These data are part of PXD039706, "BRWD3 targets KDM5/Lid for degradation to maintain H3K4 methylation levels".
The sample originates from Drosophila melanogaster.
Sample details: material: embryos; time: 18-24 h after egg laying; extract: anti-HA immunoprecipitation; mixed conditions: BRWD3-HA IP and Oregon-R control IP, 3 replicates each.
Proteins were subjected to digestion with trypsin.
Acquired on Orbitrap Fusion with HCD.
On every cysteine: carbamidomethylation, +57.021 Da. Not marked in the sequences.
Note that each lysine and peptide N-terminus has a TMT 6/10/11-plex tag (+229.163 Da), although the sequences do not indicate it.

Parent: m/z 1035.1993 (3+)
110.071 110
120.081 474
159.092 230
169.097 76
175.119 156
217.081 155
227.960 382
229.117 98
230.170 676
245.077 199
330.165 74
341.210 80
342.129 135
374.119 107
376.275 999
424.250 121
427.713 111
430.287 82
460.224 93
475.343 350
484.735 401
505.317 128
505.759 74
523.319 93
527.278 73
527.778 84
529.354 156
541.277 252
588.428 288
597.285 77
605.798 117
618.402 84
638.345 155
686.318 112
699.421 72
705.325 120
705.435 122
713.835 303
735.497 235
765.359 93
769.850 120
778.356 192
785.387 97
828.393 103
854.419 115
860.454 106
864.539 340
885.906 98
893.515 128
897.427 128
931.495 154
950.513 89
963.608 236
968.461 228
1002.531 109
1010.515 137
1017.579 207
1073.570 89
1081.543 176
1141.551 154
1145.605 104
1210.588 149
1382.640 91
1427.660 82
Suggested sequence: GHVDTDNLETDEVDEEIVEFLVK (secure, 99%)
Modified residues: only the fixed ones; Molecular formula: C130[13C]8H217N29[15N]2O49; Error: +3.5 ppm; Intensity explained: 63%; Neutral mass: 3102.576 Da; Residues the ladder does not order: G1-H2, T5-D6, T10-D11, V13-I17
Ions assigned:
- 110.071: Imm-H
- 120.081: Imm-F
- 217.081: internal-DT
- 229.117: internal-EV
- 230.170: whole tag
- 245.077: internal-DE
- 374.119: internal-DEE
- 376.275: y1
- 424.250: b2
- 427.713: b6++
- 475.343: y2
- 484.735: b7++
- 523.319: b3
- 541.277: b8++
- 588.428: y3
- 597.285: b9-NH3++
- 605.798: b9++
- 638.345: b4
- 705.325: b11-NH3++
- 713.835: b11++
- 735.497: y4
- 769.850: b12-NH3++
- 778.356: b12++
- 854.419: b6
- 864.539: y5
- 963.608: y6
- 968.461: b7
- 1081.543: b8
- 1210.588: b9